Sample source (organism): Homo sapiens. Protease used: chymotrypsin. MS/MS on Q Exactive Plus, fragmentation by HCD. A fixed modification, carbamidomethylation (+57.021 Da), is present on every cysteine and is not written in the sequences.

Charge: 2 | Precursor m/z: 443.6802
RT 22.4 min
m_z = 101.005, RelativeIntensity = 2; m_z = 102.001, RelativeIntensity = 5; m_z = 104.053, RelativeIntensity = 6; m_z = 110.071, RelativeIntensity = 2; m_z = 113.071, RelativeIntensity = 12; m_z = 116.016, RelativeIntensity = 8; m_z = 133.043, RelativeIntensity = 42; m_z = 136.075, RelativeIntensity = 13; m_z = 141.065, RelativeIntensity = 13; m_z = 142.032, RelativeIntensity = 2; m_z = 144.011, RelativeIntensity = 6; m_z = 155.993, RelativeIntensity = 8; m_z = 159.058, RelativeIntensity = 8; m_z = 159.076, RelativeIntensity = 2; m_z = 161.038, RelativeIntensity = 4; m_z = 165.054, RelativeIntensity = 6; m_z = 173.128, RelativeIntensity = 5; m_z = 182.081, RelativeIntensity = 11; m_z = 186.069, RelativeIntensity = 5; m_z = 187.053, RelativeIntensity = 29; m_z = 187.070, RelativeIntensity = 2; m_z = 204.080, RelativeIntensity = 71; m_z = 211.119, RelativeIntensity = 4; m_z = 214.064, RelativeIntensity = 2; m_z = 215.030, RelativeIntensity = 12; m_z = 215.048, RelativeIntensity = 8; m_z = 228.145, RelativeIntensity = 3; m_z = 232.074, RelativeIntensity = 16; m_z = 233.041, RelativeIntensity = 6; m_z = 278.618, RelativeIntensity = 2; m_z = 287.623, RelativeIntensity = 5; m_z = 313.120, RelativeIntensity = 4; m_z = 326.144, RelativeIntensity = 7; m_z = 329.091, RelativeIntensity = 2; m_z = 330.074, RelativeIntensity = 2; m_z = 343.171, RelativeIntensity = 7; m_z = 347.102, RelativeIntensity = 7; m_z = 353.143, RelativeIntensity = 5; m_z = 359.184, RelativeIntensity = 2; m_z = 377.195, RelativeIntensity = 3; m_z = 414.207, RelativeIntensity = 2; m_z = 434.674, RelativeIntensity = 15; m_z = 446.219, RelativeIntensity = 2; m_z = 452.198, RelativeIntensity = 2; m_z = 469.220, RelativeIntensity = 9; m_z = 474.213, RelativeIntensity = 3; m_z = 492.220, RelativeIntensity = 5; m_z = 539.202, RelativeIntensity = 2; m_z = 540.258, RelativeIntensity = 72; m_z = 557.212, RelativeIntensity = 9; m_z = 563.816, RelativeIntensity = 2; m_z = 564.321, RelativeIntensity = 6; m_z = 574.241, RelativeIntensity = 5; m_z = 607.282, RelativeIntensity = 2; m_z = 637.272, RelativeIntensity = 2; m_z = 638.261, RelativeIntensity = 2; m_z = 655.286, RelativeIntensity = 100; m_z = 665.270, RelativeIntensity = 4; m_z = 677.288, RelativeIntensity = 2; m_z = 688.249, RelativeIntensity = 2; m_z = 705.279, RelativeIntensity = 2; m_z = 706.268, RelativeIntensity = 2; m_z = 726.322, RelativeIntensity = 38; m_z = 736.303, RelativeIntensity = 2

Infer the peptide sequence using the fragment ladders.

Precursor (2+) at m/z 443.6802: neutral mass 885.346 Da.

y fragments, read from the C-terminus, starting with one water and one proton (19.018):
y1 182.081: +163.063 = Y
y2 313.120: +131.039 = M
y3 469.220: +156.100 = R
y4 540.258: +71.038 = A
y5 655.286: +115.028 = D
y6 726.322: +71.036 = A
Whole peptide (MH+) minus the last y ion: 160.03 = C(+57.02)

Take a proton (1.007) as the start and read the b series from the N-terminus:
b2 232.074: +231.067 = a gap that could be A + C(+57.02)
b3 347.102: +115.028 = D
b5 574.241: +227.139 = a gap that could be A + R, or L/I + N, or Q + V
b6 705.279: +131.038 = M
What is left from the last b ion to MH+ less water: 163.06 = Y

Assigned peptide CADARMY, theoretical mass 885.347 Da.

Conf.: high
Peak assignments:
104.053 M immonium
133.043 a1
136.075 Y immonium
159.076 int AD-CO
182.081 y1
187.070 int AD
204.080 a2
214.064 b2-H2O
228.145 int AR
232.074 b2
278.618 b5-H2O^2
287.623 b5^2
313.120 y2
329.091 b3-H2O
343.171 int DAR
347.102 b3
353.143 b6^2
359.184 int ARM
414.207 int ADAR
434.674 precursor-H2O^2
452.198 y3-NH3
469.220 y3
474.213 int DARM
540.258 y4
557.212 b5-NH3
574.241 b5
637.272 y5-H2O
638.261 y5-NH3
655.286 y5
677.288 a6
688.249 b6-NH3
705.279 b6
726.322 y6